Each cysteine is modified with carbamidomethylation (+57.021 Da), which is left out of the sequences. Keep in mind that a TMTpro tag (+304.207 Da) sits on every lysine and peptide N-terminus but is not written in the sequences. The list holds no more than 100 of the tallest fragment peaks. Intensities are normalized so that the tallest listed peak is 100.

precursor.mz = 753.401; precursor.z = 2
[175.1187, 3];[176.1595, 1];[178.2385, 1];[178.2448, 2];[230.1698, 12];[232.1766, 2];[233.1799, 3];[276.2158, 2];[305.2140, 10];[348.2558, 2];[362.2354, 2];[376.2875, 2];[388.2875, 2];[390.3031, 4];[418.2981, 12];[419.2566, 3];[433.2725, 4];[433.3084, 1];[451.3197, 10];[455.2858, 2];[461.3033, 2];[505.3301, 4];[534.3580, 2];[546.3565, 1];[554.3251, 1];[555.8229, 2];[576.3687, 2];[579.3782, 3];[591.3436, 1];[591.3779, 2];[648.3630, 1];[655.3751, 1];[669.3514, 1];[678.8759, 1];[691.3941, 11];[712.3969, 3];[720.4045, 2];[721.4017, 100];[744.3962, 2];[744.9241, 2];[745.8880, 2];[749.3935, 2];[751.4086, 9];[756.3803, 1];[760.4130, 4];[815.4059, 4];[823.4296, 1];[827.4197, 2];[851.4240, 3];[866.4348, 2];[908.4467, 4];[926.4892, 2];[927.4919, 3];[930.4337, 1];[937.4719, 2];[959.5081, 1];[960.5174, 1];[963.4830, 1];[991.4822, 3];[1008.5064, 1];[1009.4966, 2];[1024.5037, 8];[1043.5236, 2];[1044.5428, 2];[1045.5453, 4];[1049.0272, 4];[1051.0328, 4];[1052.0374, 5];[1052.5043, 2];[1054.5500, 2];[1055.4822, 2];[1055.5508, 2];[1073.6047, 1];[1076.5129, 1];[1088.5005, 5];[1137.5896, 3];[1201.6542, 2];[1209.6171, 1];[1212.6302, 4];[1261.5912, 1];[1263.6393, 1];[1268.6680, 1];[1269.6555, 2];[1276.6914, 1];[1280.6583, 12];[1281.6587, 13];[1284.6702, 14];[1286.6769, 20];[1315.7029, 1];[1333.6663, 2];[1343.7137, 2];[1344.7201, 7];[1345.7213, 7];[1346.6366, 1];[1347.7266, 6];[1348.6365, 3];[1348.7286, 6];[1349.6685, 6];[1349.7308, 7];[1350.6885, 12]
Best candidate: LSADCGM(ox)K (confidence 0.90)
Formula: C50[13C]14H110N12[15N]4O20S2
Share of listed intensity explained: 45%
Bond coverage: 7 of 7
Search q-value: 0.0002
Species: Homo sapiens
Residues the ladder does not order: none
Marked peaks: {"y1": 451.3197, "y3": 655.3751, "y4": 815.4059, "y5": 930.4337, "y7": 1088.5005, "b1": 418.2981, "b2": 505.3301, "b3": 576.3687, "b4": 691.3941, "b5": 851.4240, "b6": 908.4467, "b7": 1055.4822, "y1-18": 433.3084, "y2-64": 534.3580, "y3-64": 591.3779, "y4-64": 751.4086, "y5-64": 866.4348, "y6-64": 937.4719, "y7-64": 1024.5037, "b7-64": 991.4822, "a1": 390.3031, "a5": 823.4296, "parent-64^2": 721.4017, "parent-18^2": 744.3962, "tag ion": 305.2140}

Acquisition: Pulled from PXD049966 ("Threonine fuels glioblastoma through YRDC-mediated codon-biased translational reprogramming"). The specimen is from Homo sapiens. The protease here was trypsin. The measurements used Orbitrap Fusion Lumos as the mass spectrometer and HCD for fragmentation.